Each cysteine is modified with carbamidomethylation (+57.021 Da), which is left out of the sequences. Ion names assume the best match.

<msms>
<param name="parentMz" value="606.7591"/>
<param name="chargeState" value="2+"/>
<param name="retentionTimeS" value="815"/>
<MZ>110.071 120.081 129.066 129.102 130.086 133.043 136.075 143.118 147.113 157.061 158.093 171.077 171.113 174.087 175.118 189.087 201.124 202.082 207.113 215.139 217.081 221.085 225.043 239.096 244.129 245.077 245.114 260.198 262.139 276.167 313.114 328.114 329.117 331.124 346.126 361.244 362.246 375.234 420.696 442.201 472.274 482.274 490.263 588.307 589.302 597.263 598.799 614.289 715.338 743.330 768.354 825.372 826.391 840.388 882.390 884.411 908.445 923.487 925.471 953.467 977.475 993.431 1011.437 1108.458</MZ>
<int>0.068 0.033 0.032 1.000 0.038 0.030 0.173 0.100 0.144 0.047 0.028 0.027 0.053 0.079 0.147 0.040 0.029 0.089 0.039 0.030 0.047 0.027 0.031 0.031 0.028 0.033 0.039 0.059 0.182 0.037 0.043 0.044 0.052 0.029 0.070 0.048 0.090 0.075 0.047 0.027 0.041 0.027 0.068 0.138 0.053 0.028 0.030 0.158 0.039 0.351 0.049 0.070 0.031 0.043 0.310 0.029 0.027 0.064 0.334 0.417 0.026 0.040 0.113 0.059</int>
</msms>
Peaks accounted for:
- 175.12: y1 +R
- 276.17: y2 +T
- 375.23: y3 +V
- 490.26: y4 +D
- 768.35: y6 +YD
- 825.37: y7 +G
- 882.39: y8 +G
- 1011.44: y9 +E
- 202.08: b2 +NS
- 331.12: b3 +E
- 158.09: y1-NH3
- 993.43: y9-H2O
- 313.11: b3-H2O
- 174.09: a2
- 136.08: imm. Y
Candidate: NSEGGYDDVTR
Estimated confidence: very strong, 99%
Modifications: none
Monoisotopic mass: 1211.5055 Da
Precursor error: -1.5 ppm
Bond coverage: 8 of 10
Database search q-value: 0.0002
Observed mass: 1211.504 Da
Residues the ladder does not order: N1-S2, Y6-D7

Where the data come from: Experimental condition: organism: human gut metagenome; material: feces (ex vivo cultured gut microbiota). Protease for the digest: trypsin. Acquisition: HCD on Orbitrap Exploris 480.